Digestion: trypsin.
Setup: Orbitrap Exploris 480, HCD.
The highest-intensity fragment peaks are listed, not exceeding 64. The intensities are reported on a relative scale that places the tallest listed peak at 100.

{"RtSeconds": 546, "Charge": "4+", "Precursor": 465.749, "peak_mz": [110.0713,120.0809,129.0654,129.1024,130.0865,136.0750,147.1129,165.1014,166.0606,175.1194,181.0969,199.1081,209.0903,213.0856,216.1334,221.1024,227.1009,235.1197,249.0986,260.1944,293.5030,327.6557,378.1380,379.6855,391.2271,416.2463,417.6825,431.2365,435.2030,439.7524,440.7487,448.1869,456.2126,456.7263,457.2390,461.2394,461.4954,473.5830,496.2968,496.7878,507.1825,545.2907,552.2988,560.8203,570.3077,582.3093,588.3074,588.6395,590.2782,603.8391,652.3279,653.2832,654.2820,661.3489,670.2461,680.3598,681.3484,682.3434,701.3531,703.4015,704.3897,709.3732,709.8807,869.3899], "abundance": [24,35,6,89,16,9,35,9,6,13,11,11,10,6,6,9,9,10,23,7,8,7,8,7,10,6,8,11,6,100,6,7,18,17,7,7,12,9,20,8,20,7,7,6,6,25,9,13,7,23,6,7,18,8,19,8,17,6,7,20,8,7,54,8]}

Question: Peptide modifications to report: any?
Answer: No.

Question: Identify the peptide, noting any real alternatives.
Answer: PESKPDSQIPPQRPQR [almost certain, 99%]

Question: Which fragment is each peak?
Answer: y1+ = 175.1194, a2+ = 199.1081, b2-H2O+ = 209.0903, b2+ = 227.1009, y7+++ = 293.5030, b6++ = 327.6557, y6++ = 391.2271, y7-NH3++ = 431.2365, b8++ = 435.2030, y7++ = 439.7524, prec-H2O++++ = 461.2394, prec-NH3++++ = 461.4954, y12+++ = 473.5830, y8++ = 496.2968, y14+++ = 545.2907, y15+++ = 588.3074, y15+++ isotope = 588.6395, y10++ = 603.8391, y11++ = 661.3489, y12-NH3++ = 701.3531, y12++ = 709.8807, b8+ = 869.3899